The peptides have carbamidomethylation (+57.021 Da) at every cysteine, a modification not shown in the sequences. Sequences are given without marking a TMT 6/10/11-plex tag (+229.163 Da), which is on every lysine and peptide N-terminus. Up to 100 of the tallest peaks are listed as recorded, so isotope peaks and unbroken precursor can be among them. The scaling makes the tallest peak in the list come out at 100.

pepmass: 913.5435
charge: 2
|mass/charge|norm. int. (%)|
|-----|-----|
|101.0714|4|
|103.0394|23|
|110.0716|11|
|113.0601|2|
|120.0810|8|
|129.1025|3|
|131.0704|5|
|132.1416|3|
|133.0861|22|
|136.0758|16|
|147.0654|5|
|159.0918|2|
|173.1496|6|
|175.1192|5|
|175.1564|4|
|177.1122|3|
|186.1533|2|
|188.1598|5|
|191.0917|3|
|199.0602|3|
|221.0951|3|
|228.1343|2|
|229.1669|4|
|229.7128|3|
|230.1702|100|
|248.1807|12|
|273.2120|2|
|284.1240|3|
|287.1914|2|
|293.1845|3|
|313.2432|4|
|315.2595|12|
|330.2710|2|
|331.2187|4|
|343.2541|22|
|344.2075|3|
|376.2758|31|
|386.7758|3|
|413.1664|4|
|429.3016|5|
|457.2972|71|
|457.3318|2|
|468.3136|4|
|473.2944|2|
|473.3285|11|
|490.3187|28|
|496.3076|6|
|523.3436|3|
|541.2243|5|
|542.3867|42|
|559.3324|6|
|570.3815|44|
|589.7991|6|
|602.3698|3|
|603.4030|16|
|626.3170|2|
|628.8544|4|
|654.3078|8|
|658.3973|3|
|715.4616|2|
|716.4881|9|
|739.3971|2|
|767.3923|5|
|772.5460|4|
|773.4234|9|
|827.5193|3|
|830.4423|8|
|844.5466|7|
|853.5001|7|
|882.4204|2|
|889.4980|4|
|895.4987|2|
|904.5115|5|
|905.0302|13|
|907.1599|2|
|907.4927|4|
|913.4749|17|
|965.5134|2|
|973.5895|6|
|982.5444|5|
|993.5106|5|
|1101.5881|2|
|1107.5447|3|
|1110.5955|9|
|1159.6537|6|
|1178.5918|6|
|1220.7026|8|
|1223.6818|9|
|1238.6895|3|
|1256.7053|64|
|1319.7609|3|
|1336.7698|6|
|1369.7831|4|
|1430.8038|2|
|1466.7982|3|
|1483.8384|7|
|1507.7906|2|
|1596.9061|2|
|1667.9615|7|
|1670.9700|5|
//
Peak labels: 101.0714 [imm Q], 228.1343 [NI internal], 230.1702 [whole tag], 284.1240 [PGE internal], 315.2595 [a_1], 343.2541 [b_1], 376.2758 [y_1], 413.1664 [PGEE internal], 429.3016 [a_2], 457.2972 [b_2], 473.2944 [y_2-NH3], 490.3187 [y_2], 541.2243 [PGEEQ internal], 542.3867 [a_3], 570.3815 [b_3], 603.4030 [y_3], 628.8544 [y_9^2+], 654.3078 [PGEEQL internal], 716.4881 [y_4], 827.5193 [y_5-NH3], 844.5466 [y_5], 853.5001 [b_6], 905.0302 [parent-NH3^2+], 965.5134 [b_7-NH3], 973.5895 [y_6], 982.5444 [b_7], 1110.5955 [b_8], 1159.6537 [y_8], 1223.6818 [b_9], 1238.6895 [y_9-H2O], 1256.7053 [y_9], 1336.7698 [b_10], 1369.7831 [y_10], 1466.7982 [y_11-NH3], 1483.8384 [y_11]
Candidates, best first:
1. LNIPGEEQLINK, probability 99%
Theoretical neutral mass: 1825.0715 Da; Matched intensity: 63%; Bonds covered: 10 of 11; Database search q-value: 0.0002; From protein: Alkyl hydroperoxide reductase subunit F (ahpF, P66012); Location: 319-330; Protein's organism: Staphylococcus aureus; Neutral mass: 1825.072 Da; Residues the ladder does not order: G5-E6

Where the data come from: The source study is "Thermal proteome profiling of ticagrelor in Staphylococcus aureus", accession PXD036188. Sample origin: Staphylococcus aureus. Conditions of this sample: tmt mix: ticagrelor doses and temperatures (2D thermal proteome profiling). The digest was prepared with trypsin. Mass spectrometer: Q Exactive.